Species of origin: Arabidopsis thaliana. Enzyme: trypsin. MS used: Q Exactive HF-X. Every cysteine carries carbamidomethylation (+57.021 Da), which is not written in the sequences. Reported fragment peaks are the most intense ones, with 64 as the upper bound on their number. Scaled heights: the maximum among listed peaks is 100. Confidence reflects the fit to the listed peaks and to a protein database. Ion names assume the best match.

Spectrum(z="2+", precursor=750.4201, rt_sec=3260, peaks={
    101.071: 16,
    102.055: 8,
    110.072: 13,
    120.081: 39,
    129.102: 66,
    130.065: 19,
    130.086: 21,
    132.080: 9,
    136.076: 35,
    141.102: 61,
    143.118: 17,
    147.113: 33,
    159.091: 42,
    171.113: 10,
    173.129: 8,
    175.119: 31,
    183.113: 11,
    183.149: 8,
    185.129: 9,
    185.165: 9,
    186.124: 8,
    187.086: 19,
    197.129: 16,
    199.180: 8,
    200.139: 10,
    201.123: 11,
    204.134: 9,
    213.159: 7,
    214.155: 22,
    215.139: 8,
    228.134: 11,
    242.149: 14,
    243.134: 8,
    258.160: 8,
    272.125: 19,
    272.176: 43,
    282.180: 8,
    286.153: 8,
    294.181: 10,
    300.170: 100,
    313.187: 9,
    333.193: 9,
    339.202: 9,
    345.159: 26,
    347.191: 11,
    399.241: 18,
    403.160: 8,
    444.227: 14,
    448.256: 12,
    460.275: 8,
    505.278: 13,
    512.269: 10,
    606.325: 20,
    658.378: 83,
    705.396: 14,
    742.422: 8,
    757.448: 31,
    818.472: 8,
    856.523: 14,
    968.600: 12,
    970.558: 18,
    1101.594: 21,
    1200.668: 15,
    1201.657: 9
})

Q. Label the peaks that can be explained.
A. 147.113 = y1 +K | 347.191 = y3 +AE | 460.275 = y4 +I | 658.378 = y6 +PT | 757.448 = y7 +V | 856.523 = y8 +V | 970.558 = y9 +N | 1101.594 = y10 +M | 1200.668 = y11 +V | 300.170 = b2 +LW | 399.241 = b3 +V | 129.102 = y1-H2O | 130.086 = y1-NH3 | 512.269 = b4-H2O | 272.176 = a2 | 313.187 = int NVV | 345.159 = int VMN | 444.227 = int VMNV | 102.055 = E immonium | 159.091 = W immonium

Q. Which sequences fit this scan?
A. LWVMNVVPTIAEK
Confidence: firm

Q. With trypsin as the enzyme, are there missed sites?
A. No, none.